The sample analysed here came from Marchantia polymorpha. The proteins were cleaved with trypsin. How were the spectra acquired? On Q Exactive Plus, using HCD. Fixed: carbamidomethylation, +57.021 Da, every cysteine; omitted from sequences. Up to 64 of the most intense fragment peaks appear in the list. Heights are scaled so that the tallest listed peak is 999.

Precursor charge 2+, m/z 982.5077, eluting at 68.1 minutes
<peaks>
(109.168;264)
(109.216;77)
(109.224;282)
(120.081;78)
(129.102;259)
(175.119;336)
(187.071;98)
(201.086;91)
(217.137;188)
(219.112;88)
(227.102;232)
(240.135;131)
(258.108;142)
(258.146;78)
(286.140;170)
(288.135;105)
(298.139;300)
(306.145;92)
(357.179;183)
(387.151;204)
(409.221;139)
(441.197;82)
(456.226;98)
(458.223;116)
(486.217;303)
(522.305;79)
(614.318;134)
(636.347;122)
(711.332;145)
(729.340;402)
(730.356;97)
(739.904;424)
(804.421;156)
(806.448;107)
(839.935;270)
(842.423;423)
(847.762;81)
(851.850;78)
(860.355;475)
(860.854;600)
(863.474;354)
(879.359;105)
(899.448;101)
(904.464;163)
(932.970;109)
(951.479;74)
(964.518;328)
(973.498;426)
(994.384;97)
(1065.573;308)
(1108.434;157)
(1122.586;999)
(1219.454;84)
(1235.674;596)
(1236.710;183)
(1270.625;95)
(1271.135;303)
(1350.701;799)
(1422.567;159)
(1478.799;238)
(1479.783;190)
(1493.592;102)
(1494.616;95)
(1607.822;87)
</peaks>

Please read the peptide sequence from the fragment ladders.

A neutral mass of 1963.001 Da follows from the precursor at m/z 982.5077 with charge 2+.

y series, C-terminal end first, starting from the mass of water plus a proton (19.018):
y1 175.119: +156.101 = R
y3 409.221: +234.102 = possibly A + Y, or F + S, or H + P
y4 522.305: +113.084 = L/I
y5 636.347: +114.042 = N
y7 806.448: +170.101 = possibly A + V, or G + L/I
y8 863.474: +57.026 = G
y9 964.518: +101.044 = T
y10 1065.573: +101.055 = T
y11 1122.586: +57.013 = G
y12 1235.674: +113.088 = L/I
y13 1350.701: +115.027 = D
y14 1478.799: +128.098 = K
y15 1607.822: +129.023 = E
Step from the final y ion to the whole peptide (MH+): 356.19 = an unread stretch

The b series is read from the N-terminus and starts from a proton (1.007):
b 286.140: +285.133 = possibly E + R, or V + W
b 357.179: +71.039 = A
b 486.217: +129.038 = E
b 614.318: +128.101 = K
b 729.340: +115.022 = D
b 842.423: +113.083 = L/I
b 899.448: +57.025 = G

Together the steps give <285.133>AEKDLGTTG<170.101>NL<234.102>R, with each open stretch written as its mass. Read L as L or I.

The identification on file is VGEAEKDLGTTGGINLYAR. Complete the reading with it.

285.133: VGE, 285.132 by calculation
170.101: GI, 170.106 by calculation
234.102: YA, 234.100 by calculation
Peptide mass: 1963.001 Da (calculated).

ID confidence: firm, 99%
What each peak is: a2 (129.102); y1 (175.119); GE internal (187.071); EA internal (201.086); GEA internal (258.108); a3 (258.146); b3 (286.140); b4 (357.179); GEAE internal (387.151); y3 (409.221); a5 (458.223); b5 (486.217); y4 (522.305); b6 (614.318); y5 (636.347); b7-H2O (711.332); b7 (729.340); y14^2+ (739.904); y15^2+ (804.421); y7 (806.448); y16^2+ (839.935); b8 (842.423); y8 (863.474); b9 (899.448); y17^2+ (904.464); y18^2+ (932.970); y9 (964.518); precursor-H2O^2+ (973.498); y10 (1065.573); y11 (1122.586); y12 (1235.674); y13 (1350.701); y14 (1478.799); y15 (1607.822)